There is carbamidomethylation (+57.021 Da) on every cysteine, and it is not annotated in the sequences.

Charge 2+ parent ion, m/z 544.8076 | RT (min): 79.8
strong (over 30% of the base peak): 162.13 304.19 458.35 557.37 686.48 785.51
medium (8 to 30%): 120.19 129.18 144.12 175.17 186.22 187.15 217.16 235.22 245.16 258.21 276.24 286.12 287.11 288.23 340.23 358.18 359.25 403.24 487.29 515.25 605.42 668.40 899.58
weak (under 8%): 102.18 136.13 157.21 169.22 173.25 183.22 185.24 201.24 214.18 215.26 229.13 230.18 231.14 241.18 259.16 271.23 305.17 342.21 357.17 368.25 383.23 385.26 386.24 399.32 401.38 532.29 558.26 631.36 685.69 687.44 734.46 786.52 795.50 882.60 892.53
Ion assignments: 120.19 is imm F, 157.21 is y1-H2O, 162.13 is a1, 175.17 is y1, 271.23 is y2-NH3, 276.24 is a2, 286.12 is b2-H2O, 288.23 is y2, 304.19 is b2, 342.21 is y3-NH3, 359.25 is y3, 385.26 is b3-H2O, 403.24 is b3, 458.35 is y4, 515.25 is b4-NH3, 532.29 is b4, 557.37 is y5, 558.26 is y5 M+1, 631.36 is b5, 668.40 is y6-H2O, 686.48 is y6, 687.44 is y6 M+1, 785.51 is y7, 786.52 is y7 M+1, 882.60 is y8-NH3, 899.58 is y8
Peptide candidates:
  (ac)-FNVEVVAIR (0.60)
Observed mass: 1087.601 Da

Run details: Protease for the digest: trypsin. Measurements were performed with Orbitrap Fusion Lumos as the instrument. Expect fragment mass errors of up to 0.5 m/z.